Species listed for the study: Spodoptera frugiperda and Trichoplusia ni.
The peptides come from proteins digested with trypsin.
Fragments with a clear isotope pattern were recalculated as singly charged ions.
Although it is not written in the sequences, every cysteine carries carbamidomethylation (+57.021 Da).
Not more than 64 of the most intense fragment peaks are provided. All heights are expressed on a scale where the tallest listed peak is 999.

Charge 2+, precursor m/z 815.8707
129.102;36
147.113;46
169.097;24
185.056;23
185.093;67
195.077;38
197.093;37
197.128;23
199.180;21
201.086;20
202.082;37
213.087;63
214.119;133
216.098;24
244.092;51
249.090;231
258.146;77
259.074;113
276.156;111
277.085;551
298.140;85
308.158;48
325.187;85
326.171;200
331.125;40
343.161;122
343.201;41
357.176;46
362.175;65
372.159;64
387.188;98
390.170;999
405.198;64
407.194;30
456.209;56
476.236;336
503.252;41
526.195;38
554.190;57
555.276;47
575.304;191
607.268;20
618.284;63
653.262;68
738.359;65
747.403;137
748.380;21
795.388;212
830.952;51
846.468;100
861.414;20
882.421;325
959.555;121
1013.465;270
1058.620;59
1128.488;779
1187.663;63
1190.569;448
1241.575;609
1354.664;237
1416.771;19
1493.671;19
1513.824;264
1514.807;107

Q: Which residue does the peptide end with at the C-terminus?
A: Lysine, symbol K.

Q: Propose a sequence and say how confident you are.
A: M[+15.9949]ELIDMSGYVAEEK [very high, 99%]

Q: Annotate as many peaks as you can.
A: 390.170 is b3, 1128.488 is y10, 1241.575 is y11, 277.085 is b2, 476.236 is y4, 882.421 is y8, 1013.465 is y9, 1354.664 is y12, 249.090 is a2, 795.388 is y7, 326.171 is b3-CH4SO, 575.304 is y5, 259.074 is b2-H2O, 276.156 is y2, 387.188 is y3-H2O, 258.146 is y2-H2O, 362.175 is a3, 372.159 is b3-H2O, 405.198 is y3, 213.087 is b2-CH4SO, 618.284 is b5, 147.113 is y1, 503.252 is b4, 129.102 is y1-H2O, 407.194 is SGYV internal, 201.086 is AE internal

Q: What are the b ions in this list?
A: b2, b3, b4 and b5.

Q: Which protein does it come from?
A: Lon protease homolog, mitochondrial (LOC118273902, A0A9R0DBQ1, Spodoptera frugiperda), residues 658 to 671 (other genes whose proteins hold it: 2).

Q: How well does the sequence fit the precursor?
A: Error +0.1 ppm vs. calculated m/z 815.8706.